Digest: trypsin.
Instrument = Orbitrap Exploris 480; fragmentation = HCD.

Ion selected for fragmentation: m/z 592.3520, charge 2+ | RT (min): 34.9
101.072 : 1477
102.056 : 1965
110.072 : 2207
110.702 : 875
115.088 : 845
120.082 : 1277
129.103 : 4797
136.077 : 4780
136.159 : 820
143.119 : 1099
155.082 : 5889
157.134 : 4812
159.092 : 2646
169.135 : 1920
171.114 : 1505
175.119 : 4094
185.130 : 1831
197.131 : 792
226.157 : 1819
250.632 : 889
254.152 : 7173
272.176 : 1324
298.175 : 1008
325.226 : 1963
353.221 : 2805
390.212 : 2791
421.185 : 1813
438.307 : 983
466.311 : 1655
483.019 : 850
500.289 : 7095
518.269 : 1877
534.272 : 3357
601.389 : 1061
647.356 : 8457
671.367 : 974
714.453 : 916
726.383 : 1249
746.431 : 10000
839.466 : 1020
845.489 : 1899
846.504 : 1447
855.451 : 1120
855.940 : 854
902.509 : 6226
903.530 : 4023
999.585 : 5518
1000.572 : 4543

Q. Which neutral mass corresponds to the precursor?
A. The calculation (m/z − 1.00728) × 2 returns 1182.689 Da.

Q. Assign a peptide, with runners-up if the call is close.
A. ALPGVVLIMDR, 0.99

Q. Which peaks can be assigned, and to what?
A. 155.082 = int PG | 157.134 = a2 | 175.119 = y1 | 185.130 = b2 | 254.152 = int PGV | 353.221 = int PGVV | 421.185 = y3 | 500.289 = y9 2+ | 534.272 = y4 | 647.356 = y5 | 746.431 = y6 | 845.489 = y7 | 902.509 = y8 | 999.585 = y9